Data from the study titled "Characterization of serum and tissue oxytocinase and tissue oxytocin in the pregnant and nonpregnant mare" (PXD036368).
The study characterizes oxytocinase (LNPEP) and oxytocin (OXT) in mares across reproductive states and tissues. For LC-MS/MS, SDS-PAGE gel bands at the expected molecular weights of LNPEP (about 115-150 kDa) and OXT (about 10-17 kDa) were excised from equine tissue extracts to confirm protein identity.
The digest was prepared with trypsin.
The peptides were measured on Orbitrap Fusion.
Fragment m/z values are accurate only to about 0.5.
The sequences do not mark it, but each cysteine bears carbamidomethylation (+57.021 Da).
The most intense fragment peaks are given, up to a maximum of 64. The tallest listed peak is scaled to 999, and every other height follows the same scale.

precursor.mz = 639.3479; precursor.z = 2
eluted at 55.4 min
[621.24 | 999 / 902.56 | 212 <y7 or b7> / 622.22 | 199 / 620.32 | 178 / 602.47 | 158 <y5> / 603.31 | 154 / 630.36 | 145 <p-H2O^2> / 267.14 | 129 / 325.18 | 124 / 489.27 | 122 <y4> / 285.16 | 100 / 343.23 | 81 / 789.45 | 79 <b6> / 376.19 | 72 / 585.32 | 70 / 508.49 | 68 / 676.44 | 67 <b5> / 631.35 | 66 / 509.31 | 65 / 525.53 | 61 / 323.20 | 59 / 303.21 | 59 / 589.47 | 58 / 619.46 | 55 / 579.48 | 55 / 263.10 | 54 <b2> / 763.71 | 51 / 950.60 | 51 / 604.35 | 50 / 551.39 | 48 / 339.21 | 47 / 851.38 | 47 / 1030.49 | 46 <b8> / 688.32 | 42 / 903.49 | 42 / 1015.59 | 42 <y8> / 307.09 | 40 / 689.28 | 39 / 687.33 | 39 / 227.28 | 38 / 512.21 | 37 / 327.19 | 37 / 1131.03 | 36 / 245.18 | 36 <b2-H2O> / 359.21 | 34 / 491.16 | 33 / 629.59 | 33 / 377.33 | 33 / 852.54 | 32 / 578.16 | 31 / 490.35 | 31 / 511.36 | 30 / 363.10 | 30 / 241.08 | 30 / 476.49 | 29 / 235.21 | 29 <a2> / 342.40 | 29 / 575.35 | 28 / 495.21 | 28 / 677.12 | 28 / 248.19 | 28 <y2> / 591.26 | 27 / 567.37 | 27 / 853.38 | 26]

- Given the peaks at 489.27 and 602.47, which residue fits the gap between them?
  That is a gap of 113.20, so it matches leucine or isoleucine (L/I) (residue mass 113.08).

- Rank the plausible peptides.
  DFINWLLQTK (0.99)

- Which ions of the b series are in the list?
  b2, b5, b6 and b8.

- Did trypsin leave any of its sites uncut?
  No missed sites.

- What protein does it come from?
  Glucagon (GCG, A0A5F5PSR3), residues 166 to 175.